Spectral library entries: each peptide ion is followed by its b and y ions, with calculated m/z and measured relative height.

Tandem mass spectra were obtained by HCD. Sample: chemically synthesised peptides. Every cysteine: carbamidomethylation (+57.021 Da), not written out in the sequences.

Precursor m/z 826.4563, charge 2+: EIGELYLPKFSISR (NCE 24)
175.119	73 y1
243.134	45 b2
300.155	47 b3
429.198	186 b4
462.267	53 y4
542.282	141 b5
555.819	48 y9++
612.361	91 y10++
705.393	441 y12++
761.935	72 y13++
818.429	290 b7
834.483	999 y7
947.567	420 y8
1110.631	400 y9
1223.715	174 y10
1409.779	54 y12

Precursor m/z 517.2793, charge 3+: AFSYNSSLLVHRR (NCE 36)
175.119	171 y1
219.113	116 b2
284.177	5 y4++
306.145	25 b3
331.220	11 y2
340.719	20 y5++
397.261	7 y6++
440.777	38 y7++
468.279	23 y3
484.293	101 y8++
541.315	256 y9++
567.347	23 y4
622.847	257 y10++
666.363	999 y11++
680.431	11 y5
739.897	53 y12++
793.516	6 y6
880.548	6 y7
967.580	12 y8
1081.623	20 y9

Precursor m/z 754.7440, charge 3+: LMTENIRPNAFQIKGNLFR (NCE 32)
175.119	188 y1
245.132	148 b2
367.719	65 y6++
606.336	307 y5
702.349	59 b6
702.891	125 y12++
734.431	267 y6
780.942	86 y13++
837.484	97 y14++
847.515	146 y7
894.505	218 y15++
959.026	171 y16++
975.573	68 y8
1009.550	999 y17++
1075.070	215 y18++
1404.775	93 y12

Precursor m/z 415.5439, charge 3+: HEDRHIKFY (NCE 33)
182.081	999 y1
267.109	354 b2
269.622	150 b4++
329.150	362 y2
338.152	625 b5++
354.197	33 y5++
382.136	170 b3
394.694	350 b6++
432.248	30 y6++
457.245	74 y3
458.741	957 b7++
489.761	24 y7++
532.275	180 b8++
538.237	576 b4
554.283	59 y8++
675.296	770 b5
788.380	309 b6
916.475	30 b7

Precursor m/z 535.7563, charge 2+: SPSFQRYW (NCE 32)
185.092	350 b2
205.097	66 y1
272.124	83 b3
352.180	27 b6++
368.160	47 y2
400.198	21 y5++
419.193	9 b4
433.711	17 b7++
443.714	6 y6++
492.240	387 y7++
524.262	132 y3
547.251	6 b5
652.320	364 y4
703.352	63 b6
799.389	420 y5
866.416	38 b7
886.421	999 y6
983.473	52 y7

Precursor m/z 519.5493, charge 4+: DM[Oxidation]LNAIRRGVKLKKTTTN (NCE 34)
133.061	999 y1
234.108	119 y2
263.070	147 b2
335.156	5 y3
346.701	12 y6++
376.154	6 b3
403.243	32 y7++
461.934	13 b12+++
467.290	22 y8++
504.633	37 b13+++
505.654	12 y13+++
529.334	21 y14+++
545.335	13 y10++
564.299	51 y5
567.348	153 y15+++
581.014	24 b15+++
605.043	453 y16+++
614.696	72 b16+++
635.856	38 b11++
648.379	263 b17+++
654.054	31 y17+++
692.394	35 y6
692.398	35 b12++
756.446	9 b13++

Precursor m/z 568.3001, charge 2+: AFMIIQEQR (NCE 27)
175.119	149 y1
219.113	564 b2
303.178	101 y2
337.185	39 y5++
350.153	498 b3
393.727	21 y6++
432.220	137 y3
459.247	111 y7++
463.237	173 b4
532.781	19 y8++
560.279	683 y4
576.321	21 b5
673.363	999 y5
704.380	10 b6
786.447	575 y6
833.423	8 b7
917.487	520 y7

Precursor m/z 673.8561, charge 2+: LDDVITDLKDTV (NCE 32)
118.086	36 y1
219.134	71 y2
229.118	228 b2
344.145	999 b3
443.214	293 b4
462.256	268 y4
556.298	67 b5
575.340	142 y5
690.367	112 y6
791.415	409 y7
904.499	324 y8
1118.594	61 y10
1233.621	46 y11

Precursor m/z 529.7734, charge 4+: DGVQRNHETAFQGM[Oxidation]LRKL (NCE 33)
132.102	542 y1
173.056	119 b2
260.197	185 y2
265.195	34 y4++
272.124	88 b3
338.712	91 y5++
367.223	139 y6++
404.196	479 b7++
416.298	187 y3
419.199	99 b11+++
431.252	67 y7++
468.718	702 b8++
482.922	82 y12+++
504.787	191 y8++
519.242	463 b9++
529.382	265 y4
540.305	124 y9++
554.760	999 b10++
556.284	71 b5
572.970	86 y14+++
590.829	380 y10++
615.656	219 y15+++
628.294	417 b11++
648.679	67 y16+++
655.350	162 y11++
662.331	117 b17+++
670.327	194 b6
692.324	84 b12++
720.834	158 b13++
733.439	374 y6
807.386	90 b7
861.497	85 y7
1008.566	27 y8

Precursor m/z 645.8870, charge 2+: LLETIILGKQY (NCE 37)
182.081	160 y1
227.175	999 b2
310.140	265 y2
356.218	185 b3
438.235	206 y3
457.266	376 b4
495.256	370 y4
570.350	118 b5
608.340	213 y5
683.434	26 b6
721.424	144 y6
834.508	24 y7
935.556	33 y8
1064.599	21 y9
1109.693	12 b10

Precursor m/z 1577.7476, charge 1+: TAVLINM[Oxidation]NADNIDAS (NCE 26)
272.160	89 b3
385.245	172 b4
498.329	130 b5
612.372	98 b6
759.407	251 b7
819.348	73 y8
873.450	166 b8
944.487	387 b9
966.383	152 y9
1059.514	301 b10
1080.426	416 y10
1173.557	378 b11
1193.510	122 y11
1286.641	999 b12
1306.594	118 y12
1401.668	162 b13
1405.663	35 y13
1472.705	152 b14

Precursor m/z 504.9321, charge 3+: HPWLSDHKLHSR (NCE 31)
175.119	526 y1
235.119	488 b2
262.151	83 y2
320.698	126 y5++
389.228	923 y6++
399.210	359 y3
421.198	56 b3
437.204	50 b7++
490.257	121 y8++
512.294	726 y4
546.799	354 y9++
557.793	56 b9++
639.839	580 y10++
688.365	999 y11++
736.341	240 b6
1092.591	104 y9

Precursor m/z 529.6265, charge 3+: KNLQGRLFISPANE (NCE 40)
148.060	999 y1
243.145	121 b2
262.103	352 y2
349.209	78 b6++
356.229	65 b3
405.751	114 b7++
430.193	53 y4
479.285	609 b8++
484.288	35 b4
535.827	380 b9++
579.343	634 b10++
627.870	125 b11++
663.388	73 b12++
697.410	60 b6
729.889	14 y13++
810.494	41 b7
957.563	186 b8
1070.647	92 b9
1157.679	88 b10
1325.769	17 b12

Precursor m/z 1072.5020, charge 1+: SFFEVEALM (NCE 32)
235.108	758 b2
382.176	999 b3
511.219	773 b4
610.287	297 b5